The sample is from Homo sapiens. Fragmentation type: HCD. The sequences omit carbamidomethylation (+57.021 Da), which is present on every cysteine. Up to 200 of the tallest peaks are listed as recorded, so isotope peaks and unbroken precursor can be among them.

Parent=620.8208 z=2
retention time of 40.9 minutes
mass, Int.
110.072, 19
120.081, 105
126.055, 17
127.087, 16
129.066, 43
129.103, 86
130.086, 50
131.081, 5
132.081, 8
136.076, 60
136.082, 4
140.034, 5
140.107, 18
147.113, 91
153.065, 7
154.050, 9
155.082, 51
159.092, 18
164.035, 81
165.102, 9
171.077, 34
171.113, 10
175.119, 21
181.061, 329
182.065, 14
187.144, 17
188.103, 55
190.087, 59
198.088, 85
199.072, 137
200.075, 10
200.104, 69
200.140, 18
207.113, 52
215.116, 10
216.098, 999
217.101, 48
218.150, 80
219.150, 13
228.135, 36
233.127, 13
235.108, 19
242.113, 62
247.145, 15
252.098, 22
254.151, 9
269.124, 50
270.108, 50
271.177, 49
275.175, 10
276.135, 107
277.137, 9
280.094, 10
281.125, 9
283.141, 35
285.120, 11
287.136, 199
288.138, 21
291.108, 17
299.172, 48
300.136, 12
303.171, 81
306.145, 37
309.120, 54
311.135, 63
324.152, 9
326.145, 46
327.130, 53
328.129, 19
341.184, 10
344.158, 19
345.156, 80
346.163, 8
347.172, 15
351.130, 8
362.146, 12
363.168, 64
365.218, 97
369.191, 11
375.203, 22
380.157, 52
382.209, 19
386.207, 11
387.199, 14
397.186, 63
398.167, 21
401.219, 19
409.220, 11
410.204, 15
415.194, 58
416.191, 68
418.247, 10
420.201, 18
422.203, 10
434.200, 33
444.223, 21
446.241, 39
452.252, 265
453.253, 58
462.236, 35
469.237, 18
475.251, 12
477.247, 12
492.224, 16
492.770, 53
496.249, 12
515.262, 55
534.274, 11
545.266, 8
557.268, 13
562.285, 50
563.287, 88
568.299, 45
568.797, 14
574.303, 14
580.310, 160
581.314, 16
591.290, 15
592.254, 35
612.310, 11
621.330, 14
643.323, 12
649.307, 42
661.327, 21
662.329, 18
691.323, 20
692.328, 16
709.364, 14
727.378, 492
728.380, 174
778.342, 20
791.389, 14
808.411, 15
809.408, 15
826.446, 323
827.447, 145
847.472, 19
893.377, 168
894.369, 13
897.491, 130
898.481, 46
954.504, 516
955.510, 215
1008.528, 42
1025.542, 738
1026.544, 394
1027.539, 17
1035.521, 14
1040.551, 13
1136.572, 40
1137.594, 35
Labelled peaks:
m/z 147.113: y1 +K
m/z 218.150: y2 +A
m/z 365.218: y3 +F
m/z 452.252: y4 +S
m/z 580.310: y5 +Q
m/z 727.378: y6 +F
m/z 826.446: y7 +V
m/z 897.491: y8 +A
m/z 954.504: y9 +G
m/z 1025.542: y10 +A
m/z 216.098: b2 +SQ
m/z 287.136: b3 +A
m/z 344.158: b4 +G
m/z 415.194: b5 +A
m/z 661.327: b7 +VF
m/z 129.103: y1-H2O
m/z 130.086: y1-NH3
m/z 200.140: y2-H2O
m/z 563.287: y5-NH3
m/z 709.364: y6-H2O
m/z 1136.572: y11-NH3
m/z 568.299: y11-H2O²⁺
m/z 198.088: b2-H2O
m/z 199.072: b2-NH3
m/z 269.124: b3-H2O
m/z 270.108: b3-NH3
m/z 326.145: b4-H2O
m/z 327.130: b4-NH3
m/z 397.186: b5-H2O
m/z 398.167: b5-NH3
m/z 496.249: b6-H2O
m/z 643.323: b7-H2O
m/z 188.103: a2
m/z 387.199: a5
m/z 612.310: p-NH3²⁺
m/z 129.066: AG internal
m/z 171.113: AV internal
m/z 200.104: QA internal
m/z 207.113: SF-CO internal
m/z 219.150: VF-CO internal
m/z 228.135: GAV internal
m/z 235.108: SF internal
m/z 247.145: VF internal
m/z 276.135: FQ internal
m/z 299.172: AGAV internal
m/z 306.145: SFA internal
m/z 345.156: FQS-H2O internal
m/z 363.168: FQS internal
m/z 375.203: VFQ internal
m/z 446.241: AVFQ internal
m/z 462.236: VFQS internal
m/z 120.081: imm F
m/z 200.075: b2-NH3 M+1
m/z 217.101: b2 M+1
m/z 277.137: FQ internal M+1
m/z 288.138: b3 M+1
m/z 346.163: FQS-H2O internal M+1
m/z 453.253: y4 M+1
m/z 568.797: y11-H2O²⁺ M+1
m/z 581.314: y5 M+1
m/z 662.329: b7 M+1
m/z 728.380: y6 M+1
m/z 827.447: y7 M+1
m/z 955.510: y9 M+1
m/z 1026.544: y10 M+1
m/z 1027.539: y10 M+2
What it could be:
* SQAGAVFQSFAK [99%]
Mods: none; Formula: C56H85N15O17; Error: +1.8 ppm; Explained intensity: 74%; Cleavages seen: 10 of 11; Precursor neutral mass: 1239.627 Da; Residues the ladder does not order: S1-Q2